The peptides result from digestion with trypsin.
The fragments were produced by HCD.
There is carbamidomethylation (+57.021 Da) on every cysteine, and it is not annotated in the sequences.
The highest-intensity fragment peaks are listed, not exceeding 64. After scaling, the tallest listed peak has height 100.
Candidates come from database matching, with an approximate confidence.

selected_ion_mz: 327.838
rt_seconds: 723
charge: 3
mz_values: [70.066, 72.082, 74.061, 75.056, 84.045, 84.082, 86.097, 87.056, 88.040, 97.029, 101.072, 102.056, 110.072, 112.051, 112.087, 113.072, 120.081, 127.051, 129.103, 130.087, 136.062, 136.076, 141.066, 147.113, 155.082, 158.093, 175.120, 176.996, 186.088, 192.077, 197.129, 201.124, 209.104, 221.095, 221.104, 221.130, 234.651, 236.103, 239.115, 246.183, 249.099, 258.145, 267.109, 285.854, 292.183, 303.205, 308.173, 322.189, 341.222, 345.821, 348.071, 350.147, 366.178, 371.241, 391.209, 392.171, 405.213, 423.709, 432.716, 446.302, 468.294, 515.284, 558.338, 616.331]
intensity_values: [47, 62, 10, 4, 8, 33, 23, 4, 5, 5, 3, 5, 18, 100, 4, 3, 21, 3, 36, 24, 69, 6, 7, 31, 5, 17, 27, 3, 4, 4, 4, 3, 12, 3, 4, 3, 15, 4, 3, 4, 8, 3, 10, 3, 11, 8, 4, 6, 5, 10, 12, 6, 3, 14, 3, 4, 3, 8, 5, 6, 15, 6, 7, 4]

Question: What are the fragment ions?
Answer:
147.11  y1 +K
74.06  y1 2+
246.18  y2 +V
303.21  y3 +G
515.28  y5 +PD
258.15  y5 2+
616.33  y6 +T
366.18  b3 +VEH
129.10  y1-H2O
130.09  y1-NH3
432.72  y8-H2O 2+
201.12  a2
70.07  imm P
72.08  imm V
84.05  imm E-H2O
84.08  imm K-NH3
88.04  imm D
102.06  imm E
110.07  imm H

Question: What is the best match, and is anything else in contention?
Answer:
  VEHTPDGVK (prob. 0.99)

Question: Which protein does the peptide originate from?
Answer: Glycogen phosphorylase, brain form (PYGB, P11216), residues 207 to 215.

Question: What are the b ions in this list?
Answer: b3.

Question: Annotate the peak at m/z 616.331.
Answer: m/z 616.331 is assigned as y6, that is, the last 6 residues (TPDGVK), charge 1+.